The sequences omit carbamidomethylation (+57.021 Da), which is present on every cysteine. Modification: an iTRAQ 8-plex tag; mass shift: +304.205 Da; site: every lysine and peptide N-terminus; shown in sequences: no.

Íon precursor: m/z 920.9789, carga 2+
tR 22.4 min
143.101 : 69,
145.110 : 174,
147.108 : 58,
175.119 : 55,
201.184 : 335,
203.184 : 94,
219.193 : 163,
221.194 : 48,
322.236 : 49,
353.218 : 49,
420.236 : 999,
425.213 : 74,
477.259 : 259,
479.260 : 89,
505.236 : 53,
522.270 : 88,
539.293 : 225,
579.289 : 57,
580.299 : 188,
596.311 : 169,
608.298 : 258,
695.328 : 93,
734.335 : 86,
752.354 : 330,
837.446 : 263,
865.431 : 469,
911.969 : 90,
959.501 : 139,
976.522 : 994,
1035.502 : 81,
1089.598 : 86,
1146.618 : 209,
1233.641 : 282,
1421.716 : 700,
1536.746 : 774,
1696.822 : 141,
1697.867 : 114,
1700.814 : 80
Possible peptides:
- DGMSGLP(ox)GPIGPP(ox)GPR 70%
- other 30%
Measured neutral mass: 1839.943 Da
Peaks accounted for: 420.236: b1 | 976.522: y10 | 1421.716: y15 | 865.431: b6 | 752.354: b5 | 1233.641: y13 | 477.259: b2 | 608.298: b3 | 539.293: y5 | 1146.618: y12 | 580.299: a3 | 596.311: y6 | 959.501: y10-NH3 | 695.328: b4 | 911.969: p-H2O^2+ | 522.270: y5-NH3 | 1089.598: y11 | 734.335: b5-H2O | 1035.502: b8 | 425.213: y4-NH3 | 579.289: y6-NH3 | 175.119: y1

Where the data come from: The sample under study is from Ctenopharyngodon idella. Digestion was done with trypsin. Spectra from Q Exactive.